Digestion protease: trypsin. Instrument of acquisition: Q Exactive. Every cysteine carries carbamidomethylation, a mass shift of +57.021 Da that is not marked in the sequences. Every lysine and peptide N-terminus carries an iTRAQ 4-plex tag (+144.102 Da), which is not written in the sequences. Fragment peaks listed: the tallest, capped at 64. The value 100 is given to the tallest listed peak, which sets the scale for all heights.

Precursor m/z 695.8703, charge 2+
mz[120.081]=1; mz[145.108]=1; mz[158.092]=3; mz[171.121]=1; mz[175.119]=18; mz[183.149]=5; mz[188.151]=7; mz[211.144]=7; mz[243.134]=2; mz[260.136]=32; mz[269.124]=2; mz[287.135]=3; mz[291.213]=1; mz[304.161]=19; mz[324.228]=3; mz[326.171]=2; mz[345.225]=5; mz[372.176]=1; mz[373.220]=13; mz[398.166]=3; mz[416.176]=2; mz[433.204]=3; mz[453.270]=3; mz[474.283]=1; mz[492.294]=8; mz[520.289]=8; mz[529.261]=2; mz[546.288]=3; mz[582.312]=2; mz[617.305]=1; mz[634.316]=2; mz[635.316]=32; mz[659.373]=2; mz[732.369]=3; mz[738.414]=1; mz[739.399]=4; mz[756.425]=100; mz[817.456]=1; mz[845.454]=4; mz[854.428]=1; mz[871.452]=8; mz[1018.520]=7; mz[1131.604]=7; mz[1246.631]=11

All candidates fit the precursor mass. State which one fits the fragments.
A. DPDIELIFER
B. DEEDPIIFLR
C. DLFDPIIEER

Candidate C.

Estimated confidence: almost certain
Fragment assignments:
| m/z | ion |
|---|---|
| 175.12 | y1 |
| 304.16 | y2 |
| 433.20 | y3 |
| 546.29 | y4 |
| 659.37 | y5 |
| 756.43 | y6 |
| 871.45 | y7 |
| 1018.52 | y8 |
| 1131.60 | y9 |
| 260.14 | b1 |
| 373.22 | b2 |
| 520.29 | b3 |
| 635.32 | b4 |
| 732.37 | b5 |
| 845.45 | b6 |
| 158.09 | y1-NH3 |
| 287.14 | y2-NH3 |
| 416.18 | y3-NH3 |
| 529.26 | y4-NH3 |
| 738.41 | y6-H2O |
| 739.40 | y6-NH3 |
| 854.43 | y7-NH3 |
| 617.31 | b4-H2O |
| 345.23 | a2 |
| 492.29 | a3 |
| 817.46 | a6 |
| 183.15 | int PI-CO |
| 211.14 | int PI |
| 243.13 | int IE |
| 324.23 | int PII |
| 326.17 | int DPI |
| 372.18 | int IEE |
| 453.27 | int PIIE |
| 582.31 | int PIIEE |
| 120.08 | imm(F) |
| 145.11 | intact tag |